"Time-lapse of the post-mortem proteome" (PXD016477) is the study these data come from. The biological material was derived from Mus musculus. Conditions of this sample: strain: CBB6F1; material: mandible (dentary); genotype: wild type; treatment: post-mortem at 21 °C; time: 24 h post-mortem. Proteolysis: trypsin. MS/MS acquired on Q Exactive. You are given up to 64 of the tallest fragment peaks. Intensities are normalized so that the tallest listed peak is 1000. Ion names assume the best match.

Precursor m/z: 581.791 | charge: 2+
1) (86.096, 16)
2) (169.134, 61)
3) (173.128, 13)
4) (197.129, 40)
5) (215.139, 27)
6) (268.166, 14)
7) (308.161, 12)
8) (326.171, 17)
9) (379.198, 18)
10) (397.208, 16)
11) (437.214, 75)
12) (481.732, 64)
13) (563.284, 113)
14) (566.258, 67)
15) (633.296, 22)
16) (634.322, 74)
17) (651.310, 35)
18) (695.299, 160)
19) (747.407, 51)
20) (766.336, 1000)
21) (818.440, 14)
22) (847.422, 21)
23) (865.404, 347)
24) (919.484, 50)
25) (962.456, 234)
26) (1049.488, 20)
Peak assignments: 437.21: y3; 566.26: y4; 695.30: y5; 766.34: y6; 865.40: y7; 962.46: y8; 481.73: y8(2+); 1049.49: y9; 173.13: a2; 169.13: int PV-CO; 197.13: int PV; 268.17: int PVA; 397.21: int PVAE; 86.10: immonium L/I
Best match: LSPVAEEFRD (almost certain, 99%)
Theoretical neutral mass: 1161.5666 Da | Bond coverage: 7 of 9 | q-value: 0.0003 | Taxon: Mus musculus | Specificity: one end was not made by the enzyme | Residues whose order the peaks leave open: F8-D10